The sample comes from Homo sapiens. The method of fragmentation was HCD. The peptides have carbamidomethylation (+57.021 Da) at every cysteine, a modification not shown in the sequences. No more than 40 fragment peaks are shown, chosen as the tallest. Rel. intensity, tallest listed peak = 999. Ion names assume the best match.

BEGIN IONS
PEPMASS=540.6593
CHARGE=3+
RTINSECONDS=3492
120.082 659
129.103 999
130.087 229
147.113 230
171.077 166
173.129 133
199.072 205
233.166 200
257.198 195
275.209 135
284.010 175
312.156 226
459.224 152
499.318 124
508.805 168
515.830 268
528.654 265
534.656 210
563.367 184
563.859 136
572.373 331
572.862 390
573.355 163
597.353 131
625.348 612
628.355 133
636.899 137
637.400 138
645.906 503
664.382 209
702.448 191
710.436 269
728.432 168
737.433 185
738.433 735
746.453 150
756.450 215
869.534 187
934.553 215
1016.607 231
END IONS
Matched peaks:
120.08  imm F
129.10  y1-H2O
130.09  y1-NH3
147.11  y1
199.07  b2-H2O
257.20  y2-H2O
275.21  y2
312.16  b3-H2O
459.22  b4-H2O
515.83  y8++
534.66  parent-H2O+++
563.37  y9-H2O++
563.86  y9-NH3++
572.37  y9++
636.90  y10-H2O++
637.40  y10-H2O++ M+1
645.91  y10++
664.38  b11-H2O++
702.45  y11++
737.43  b12++
746.45  y6
Best hit: ESIFLKRSQQKKK
Estimated probability: 0.99
Other possibilities: -
Chemical formula: C72H126N22O20; Monoisotopic mass: 1618.9519 Da; Explained intensity: 55%; Species: Homo sapiens